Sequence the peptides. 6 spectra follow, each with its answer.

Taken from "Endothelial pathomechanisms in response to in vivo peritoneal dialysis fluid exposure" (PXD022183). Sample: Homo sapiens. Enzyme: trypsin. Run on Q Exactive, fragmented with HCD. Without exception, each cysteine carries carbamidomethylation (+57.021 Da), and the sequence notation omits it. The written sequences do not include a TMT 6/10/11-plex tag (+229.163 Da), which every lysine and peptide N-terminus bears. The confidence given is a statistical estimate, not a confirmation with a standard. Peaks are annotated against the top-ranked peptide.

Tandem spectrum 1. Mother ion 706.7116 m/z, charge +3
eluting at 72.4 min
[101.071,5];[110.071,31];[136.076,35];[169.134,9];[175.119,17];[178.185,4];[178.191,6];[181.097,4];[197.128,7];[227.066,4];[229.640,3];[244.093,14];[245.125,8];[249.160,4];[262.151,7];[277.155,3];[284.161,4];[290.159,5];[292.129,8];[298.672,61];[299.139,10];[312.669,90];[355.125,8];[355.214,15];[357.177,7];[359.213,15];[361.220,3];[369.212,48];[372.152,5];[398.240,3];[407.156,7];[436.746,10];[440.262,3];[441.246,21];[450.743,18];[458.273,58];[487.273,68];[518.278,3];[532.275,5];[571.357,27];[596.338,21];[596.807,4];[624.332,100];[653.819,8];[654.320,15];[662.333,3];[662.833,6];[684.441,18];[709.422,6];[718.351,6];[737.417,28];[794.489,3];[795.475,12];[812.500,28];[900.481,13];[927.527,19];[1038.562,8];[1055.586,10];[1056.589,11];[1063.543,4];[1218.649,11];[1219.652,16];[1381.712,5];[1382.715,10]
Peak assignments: b(3) (624.33) | b(3)++ (312.67) | b(2) (487.27) | y(4) (458.27) | b(4)++ (369.21) | Y immonium (136.08) | H immonium (110.07) | y(7) (812.50) | b(4) (737.42) | y(5) (571.36) | y(4)-NH3 (441.25) | a(3) (596.34) | y(8) (927.53) | b(5)++ (450.74) | y(6) (684.44) | y(1) (175.12) | y(10) 13C (1219.65) | b(1) (359.21) | internal-QD (244.09) | b(5) (900.48) | y(7)-NH3 (795.48) | y(9) 13C (1056.59) | y(10) (1218.65) | y(9) (1055.59) | internal-PV-CO (169.13) | b(8)++ (653.82) | y(2)-NH3 (245.13) | internal-YQ (292.13) | y(9)-NH3 (1038.56) | internal-PV (197.13) | y(2) (262.15) | internal-DQL (357.18) | internal-YQD (407.16) | a(4) (709.42) | y(11) (1381.71) | internal-QDQ (372.15) | b(6)++ (532.28) | Q immonium (101.07) | internal-LY-CO (249.16) | internal-PVS (284.16) | b(6) (1063.54) | y(4)++ (229.64) | y(4)-H2O (440.26) | y(7)-NH3++ (398.24) | y(3) (361.22) | y(7)-H2O (794.49) | internal-LY (277.16)
Best candidate: EQHLYYQDQLLPVSR, 0.99
Neutral mass: 2117.113 Da
Stretches of unproven order: none

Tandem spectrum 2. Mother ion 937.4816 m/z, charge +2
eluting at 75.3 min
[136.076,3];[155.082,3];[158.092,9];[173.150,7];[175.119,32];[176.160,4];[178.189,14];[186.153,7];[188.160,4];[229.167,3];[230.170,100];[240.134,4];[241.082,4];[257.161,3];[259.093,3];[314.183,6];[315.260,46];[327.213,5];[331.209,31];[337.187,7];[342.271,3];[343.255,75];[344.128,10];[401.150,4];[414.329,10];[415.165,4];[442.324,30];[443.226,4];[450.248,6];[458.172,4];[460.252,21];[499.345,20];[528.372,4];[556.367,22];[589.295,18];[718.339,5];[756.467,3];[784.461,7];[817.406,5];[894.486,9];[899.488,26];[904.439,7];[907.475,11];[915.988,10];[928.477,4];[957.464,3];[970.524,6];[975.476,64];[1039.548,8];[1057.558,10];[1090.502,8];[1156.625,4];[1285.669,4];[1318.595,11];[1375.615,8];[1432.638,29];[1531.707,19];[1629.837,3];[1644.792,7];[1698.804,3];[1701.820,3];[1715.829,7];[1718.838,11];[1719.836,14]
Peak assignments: cleaved tag (230.17) | b(1) (343.26) | y(9) (975.48) | a(1) (315.26) | y(1) (175.12) | y(3) (331.21) | b(2) (442.32) | y(14) (1432.64) | b(7) (899.49) | b(4) (556.37) | y(4) (460.25) | b(3) (499.35) | y(15) (1531.71) | y(5) (589.30) | y(12) (1318.60) | b(9) (1057.56) | internal-PMD (344.13) | a(2) (414.33) | y(1)-NH3 (158.09) | y(10) (1090.50) | y(13) (1375.62) | b(9)-H2O (1039.55) | y(8) (904.44) | b(6) (784.46) | y(3)-NH3 (314.18) | b(8) (970.52) | y(7) (817.41) | y(6) (718.34) | prec-H2O++ (928.48) | internal-PMDA (415.17) | internal-GPMD (401.15) | b(10) (1156.63) | b(11) (1285.67) | y(4)-NH3 (443.23) | a(4) (528.37) | internal-EE-H2O (241.08) | internal-EE (259.09) | a(6) (756.47) | y(9)-H2O (957.46) | y(2)-NH3 (257.16) | internal-GP (155.08)
Best candidate: LVGGPMDASVEEEGVR, 0.99
Neutral mass: 1872.949 Da
Stretches of unproven order: P5-M6, G14-V15

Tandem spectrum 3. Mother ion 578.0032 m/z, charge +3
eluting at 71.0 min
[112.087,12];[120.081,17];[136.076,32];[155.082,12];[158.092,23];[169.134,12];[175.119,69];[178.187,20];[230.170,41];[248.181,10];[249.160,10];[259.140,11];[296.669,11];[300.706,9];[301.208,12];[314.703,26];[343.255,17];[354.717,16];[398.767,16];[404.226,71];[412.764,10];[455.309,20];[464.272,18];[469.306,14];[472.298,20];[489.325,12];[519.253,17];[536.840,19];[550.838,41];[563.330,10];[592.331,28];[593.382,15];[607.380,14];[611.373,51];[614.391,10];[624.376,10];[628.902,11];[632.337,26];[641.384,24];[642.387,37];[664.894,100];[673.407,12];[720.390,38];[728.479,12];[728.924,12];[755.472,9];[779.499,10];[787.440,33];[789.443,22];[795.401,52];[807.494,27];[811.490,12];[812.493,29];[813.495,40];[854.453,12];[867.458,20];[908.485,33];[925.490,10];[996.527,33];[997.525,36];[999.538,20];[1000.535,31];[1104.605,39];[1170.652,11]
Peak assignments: b(9)++ (664.89) | y(3) (404.23) | y(1) (175.12) | y(6) (795.40) | b(3)-NH3 (611.37) | b(7)++ (550.84) | cleaved tag (230.17) | y(9) (1104.61) | y(7) (908.49) | Y immonium (136.08) | b(5)-NH3 (807.49) | y(5) (632.34) | b(3)++ (314.70) | y(1)-NH3 (158.09) | b(2) (472.30) | b(1) (343.26) | y(4) (519.25) | b(4)-NH3++ (354.72) | b(8)++ (607.38) | b(6)++ (469.31) | R-NH3 immonium (112.09) | b(10)++ (728.92) | y(2)-NH3 (259.14) | b(5)++ (412.76)
Best candidate: LERPVIYIDQTR, 0.99
Neutral mass: 1730.988 Da
Stretches of unproven order: P4-V5

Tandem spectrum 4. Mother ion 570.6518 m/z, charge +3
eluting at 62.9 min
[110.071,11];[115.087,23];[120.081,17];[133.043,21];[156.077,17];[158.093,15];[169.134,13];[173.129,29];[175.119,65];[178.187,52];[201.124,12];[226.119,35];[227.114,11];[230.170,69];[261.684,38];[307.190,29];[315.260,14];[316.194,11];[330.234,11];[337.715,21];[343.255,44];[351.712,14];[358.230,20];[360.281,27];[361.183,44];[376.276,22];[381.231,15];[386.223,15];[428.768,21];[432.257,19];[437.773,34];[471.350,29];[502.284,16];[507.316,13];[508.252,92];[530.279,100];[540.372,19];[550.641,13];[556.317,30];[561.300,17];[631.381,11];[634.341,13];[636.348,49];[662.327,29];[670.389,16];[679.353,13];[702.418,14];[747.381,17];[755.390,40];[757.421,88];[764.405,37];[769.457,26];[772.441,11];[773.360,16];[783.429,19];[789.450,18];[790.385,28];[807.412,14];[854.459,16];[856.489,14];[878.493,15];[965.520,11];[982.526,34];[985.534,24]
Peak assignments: b(3) (530.28) | y(7) (757.42) | cleaved tag (230.17) | y(1) (175.12) | b(5) (755.39) | y(4) (432.26) | y(5) (561.30) | a(3) (502.28) | b(6) (854.46) | y(1)-NH3 (158.09) | y(8) (856.49)
Best candidate: DGQPQVVPVEGSLR, 0.99
Neutral mass: 1708.934 Da
Stretches of unproven order: D1-Q3, P4-Q5, P8-V9, G11-L13

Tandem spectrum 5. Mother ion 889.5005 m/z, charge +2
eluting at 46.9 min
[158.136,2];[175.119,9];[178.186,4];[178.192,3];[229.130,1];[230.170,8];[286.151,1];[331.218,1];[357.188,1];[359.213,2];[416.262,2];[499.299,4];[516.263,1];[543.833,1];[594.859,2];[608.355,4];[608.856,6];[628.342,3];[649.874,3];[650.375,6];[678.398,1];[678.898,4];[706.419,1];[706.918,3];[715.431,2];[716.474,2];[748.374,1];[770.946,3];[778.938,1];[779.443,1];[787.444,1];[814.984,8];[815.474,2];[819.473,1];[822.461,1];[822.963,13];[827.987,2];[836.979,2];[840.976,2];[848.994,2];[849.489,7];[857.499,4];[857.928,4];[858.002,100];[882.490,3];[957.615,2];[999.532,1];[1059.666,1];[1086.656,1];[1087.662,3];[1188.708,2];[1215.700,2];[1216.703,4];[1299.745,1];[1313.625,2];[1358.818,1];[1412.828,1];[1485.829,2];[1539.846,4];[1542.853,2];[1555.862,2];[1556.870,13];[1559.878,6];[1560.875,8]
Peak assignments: y(1) (175.12) | cleaved tag (230.17) | y(4)-CH4SO (499.30) | b(6)++ (608.36) | prec-CH4SO++ (857.50) | y(5)-CH4SO (628.34) | b(2) (716.47) | b(1) (359.21) | b(6) (1215.70) | b(4) (957.62) | y(3) (416.26) | b(5) (1086.66) | b(5)++ (543.83) | y(2)-NH3 (286.15) | a(1) (331.22)
Best candidate: EKLQEEM[Oxidation]LQR, 0.90
Neutral mass: 1776.986 Da
Stretches of unproven order: L3-Q4, L8-Q9

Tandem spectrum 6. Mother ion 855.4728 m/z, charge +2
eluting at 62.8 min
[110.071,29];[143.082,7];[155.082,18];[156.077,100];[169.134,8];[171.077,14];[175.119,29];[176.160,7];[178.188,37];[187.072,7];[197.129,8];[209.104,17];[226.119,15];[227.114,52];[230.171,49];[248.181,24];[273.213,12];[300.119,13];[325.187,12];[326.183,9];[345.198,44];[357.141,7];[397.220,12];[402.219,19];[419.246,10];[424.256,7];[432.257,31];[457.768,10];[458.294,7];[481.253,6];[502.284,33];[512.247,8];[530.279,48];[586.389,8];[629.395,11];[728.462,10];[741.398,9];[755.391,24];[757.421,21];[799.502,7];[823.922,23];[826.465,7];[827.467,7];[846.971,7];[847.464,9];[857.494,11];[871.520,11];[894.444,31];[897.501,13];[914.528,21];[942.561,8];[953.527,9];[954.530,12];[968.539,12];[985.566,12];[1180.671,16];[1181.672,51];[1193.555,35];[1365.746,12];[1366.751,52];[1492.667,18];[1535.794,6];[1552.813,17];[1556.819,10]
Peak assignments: cleaved tag (230.17) | b(3) (530.28) | b(1) (345.20) | a(3) (502.28) | y(4) (432.26) | y(1) (175.12) | b(5) (755.39) | y(7) (757.42) | b(2) (402.22) | y(11) (1180.67) | internal-PQV (325.19) | y(13) (1365.75) | b(7) (953.53) | internal-PQVV (424.26)
Best candidate: DGQPQVVPVEGSLR, 0.99
Neutral mass: 1708.931 Da
Stretches of unproven order: P4-Q5, P8-E10, G11-L13